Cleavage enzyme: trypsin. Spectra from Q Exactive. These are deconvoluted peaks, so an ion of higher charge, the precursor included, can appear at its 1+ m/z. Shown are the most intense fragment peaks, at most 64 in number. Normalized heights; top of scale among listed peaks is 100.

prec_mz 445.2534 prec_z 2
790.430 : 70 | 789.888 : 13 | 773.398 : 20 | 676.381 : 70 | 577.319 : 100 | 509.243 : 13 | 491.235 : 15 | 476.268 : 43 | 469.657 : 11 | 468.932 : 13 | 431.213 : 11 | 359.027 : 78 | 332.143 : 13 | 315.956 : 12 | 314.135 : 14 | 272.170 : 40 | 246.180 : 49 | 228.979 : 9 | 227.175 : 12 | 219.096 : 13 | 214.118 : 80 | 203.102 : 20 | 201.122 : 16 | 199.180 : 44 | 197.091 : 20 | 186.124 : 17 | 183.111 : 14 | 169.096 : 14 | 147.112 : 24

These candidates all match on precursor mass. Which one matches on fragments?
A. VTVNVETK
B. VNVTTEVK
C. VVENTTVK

Choice B, VNVTTEVK.

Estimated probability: 0.99
Fragment matches:
- y(5), 577.319
- b(2), 214.118
- y(6), 676.381
- y(7), 790.430
- y(2), 246.180
- y(4), 476.268
- y(1), 147.112
- b(2)-17, 197.091
- y(7)-17, 773.398
- internal TT, 203.102
- a(2), 186.124
- internal VT, 201.122
- internal TTE-18, 314.135
- internal VT-18, 183.111
- internal TTE, 332.143
- internal VTTE, 431.213